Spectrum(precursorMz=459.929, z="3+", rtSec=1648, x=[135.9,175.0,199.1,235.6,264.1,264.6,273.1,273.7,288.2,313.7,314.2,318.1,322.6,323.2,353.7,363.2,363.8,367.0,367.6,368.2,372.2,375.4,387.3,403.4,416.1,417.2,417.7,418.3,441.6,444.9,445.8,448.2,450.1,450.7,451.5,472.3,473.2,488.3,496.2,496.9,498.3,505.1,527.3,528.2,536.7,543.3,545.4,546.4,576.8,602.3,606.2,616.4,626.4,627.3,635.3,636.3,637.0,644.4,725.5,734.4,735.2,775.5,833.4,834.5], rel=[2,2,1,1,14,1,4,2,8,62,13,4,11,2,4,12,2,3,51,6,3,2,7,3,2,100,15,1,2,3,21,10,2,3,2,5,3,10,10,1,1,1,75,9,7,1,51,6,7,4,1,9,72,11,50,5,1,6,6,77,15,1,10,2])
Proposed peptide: YITNLEVKELR 50%; YLTNLEVKELR 50%
I/L variants: identical fragment masses.
Measured neutral mass: 1376.765 Da
Assigned peaks for the first candidate: 273.1 -> y4²⁺ | 288.2 -> y2 | 313.7 -> y5-H2O²⁺ | 322.6 -> y5²⁺ | 367.6 -> b6²⁺ | 387.3 -> y6²⁺ | 417.2 -> y3 | 472.3 -> b8-H2O²⁺ | 527.3 -> y4-H2O | 528.2 -> y4-H2O 13C | 536.7 -> b9-H2O²⁺ | 545.4 -> y4 | 546.4 -> y4 13C | 602.3 -> b10²⁺ | 644.4 -> y5 | 734.4 -> b6 | 735.2 -> b6 13C | 833.4 -> b7 | 834.5 -> b7 13C

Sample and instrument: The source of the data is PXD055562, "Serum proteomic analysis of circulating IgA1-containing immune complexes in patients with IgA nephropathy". Source organism: Homo sapiens. The study asks which serum proteins travel with IgA1 in circulating immune complexes in IgA nephropathy. Serum IgA1 from patients and healthy controls was purified and separated by size exclusion chromatography into three molecular forms: immune complexes, polymeric IgA1 and monomeric IgA1. Each form was proteolytically digested and its proteome profiled by LC-MS. Enzyme used for proteolysis: trypsin. Source instrument: LTQ Orbitrap Velos. Fragment m/z values are accurate only to about 0.5.